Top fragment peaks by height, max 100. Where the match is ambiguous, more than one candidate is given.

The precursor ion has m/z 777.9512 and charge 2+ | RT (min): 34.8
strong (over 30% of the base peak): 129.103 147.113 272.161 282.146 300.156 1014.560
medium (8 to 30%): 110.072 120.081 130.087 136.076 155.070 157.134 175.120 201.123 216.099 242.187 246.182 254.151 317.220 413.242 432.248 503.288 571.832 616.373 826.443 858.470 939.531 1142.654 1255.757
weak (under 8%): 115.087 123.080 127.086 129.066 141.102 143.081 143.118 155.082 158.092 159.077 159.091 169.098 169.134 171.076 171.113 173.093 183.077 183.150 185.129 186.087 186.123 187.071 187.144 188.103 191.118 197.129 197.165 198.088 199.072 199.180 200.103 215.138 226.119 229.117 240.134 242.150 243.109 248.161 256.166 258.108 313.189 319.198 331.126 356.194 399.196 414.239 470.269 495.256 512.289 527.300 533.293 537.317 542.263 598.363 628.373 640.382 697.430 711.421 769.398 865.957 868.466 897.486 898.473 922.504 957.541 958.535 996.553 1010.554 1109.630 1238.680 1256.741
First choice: (+27.99)-ASILKGVNQLADAVK
Chance of being right: 85%
Theoretical neutral mass: 1553.8777 Da
Matched intensity: 65%
Cleavages seen: 12 of 14
Species: Nitrospira moscoviensis
Observed mass: 1553.888 Da
Order not shown by the fragments: A1-S2, N8-Q9
Fragment assignments:
y1-H2O	129.10
y1-NH3	130.09
internal AV-CO	143.12
y1	147.11
internal LA-CO	157.13
a2	159.08
internal AV	171.11
internal LA	185.13
internal KG	186.12
b2	187.07
internal SI	201.12
internal QL	242.15
internal LK	242.19
internal NQ	243.11
y2	246.18
internal ADA	258.11
a3	272.16
b3-H2O	282.15
b3	300.16
internal QLA	313.19
y3	317.22
internal NQL	356.19
b4	413.24
y4-H2O	414.24
y4	432.25
b9++	470.27
y5	503.29
y11++	571.83
b6	598.36
y6	616.37
y12++	628.37
b7	697.43
y8	858.47
b9-NH3	922.50
b9	939.53
y9	957.54
y9 isotope	958.54
y10-H2O	996.55
y10	1014.56
y11	1142.65
b12	1238.68
y12	1255.76

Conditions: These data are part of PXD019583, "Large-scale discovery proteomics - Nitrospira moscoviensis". The sample was sourced from Nitrospira moscoviensis. Sample details: strain: M-1; genome: NZ_CP011801.1; material: cells; medium: NOB mineral salts medium with nitrite; setting: membrane bioreactor, steady state; extract: membrane protein fraction (DDM solubilised). Protease for the digest: trypsin. Instrument | Q Exactive.